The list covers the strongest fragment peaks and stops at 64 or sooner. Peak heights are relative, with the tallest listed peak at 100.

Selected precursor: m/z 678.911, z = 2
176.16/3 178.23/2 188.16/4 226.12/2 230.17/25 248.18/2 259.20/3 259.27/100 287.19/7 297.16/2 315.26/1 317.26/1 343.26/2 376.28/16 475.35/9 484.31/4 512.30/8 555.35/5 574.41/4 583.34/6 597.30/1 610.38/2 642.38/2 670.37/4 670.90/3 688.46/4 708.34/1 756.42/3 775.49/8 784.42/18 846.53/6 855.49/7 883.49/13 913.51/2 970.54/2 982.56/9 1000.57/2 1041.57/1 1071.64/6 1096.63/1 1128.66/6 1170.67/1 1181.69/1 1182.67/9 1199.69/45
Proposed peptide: [+229.1629]-IVSHSVEK[+229.1629]
Assignment confidence: 0.85
Could also be: another sequence or form (0.15)
Mods: a TMT 6/10/11-plex tag on the N-terminus and a TMT 6/10/11-plex tag on K8; Protein: Peptide deformylase 2 (defB, Q45495); Neutral mass: 1355.807 Da
Assigned peaks:
* 230.17 = intact tag
* 376.28 = y1
* 343.26 = b1
* 315.26 = a1

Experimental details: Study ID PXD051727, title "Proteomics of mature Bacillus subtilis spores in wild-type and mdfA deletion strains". The sample was prepared from Bacillus subtilis PY79. Sample conditions: strain: PY79; material: mature spores; extract: high pH reversed-phase peptide fraction; fraction: 4. The digest was prepared with trypsin. MS/MS acquired on Orbitrap Fusion.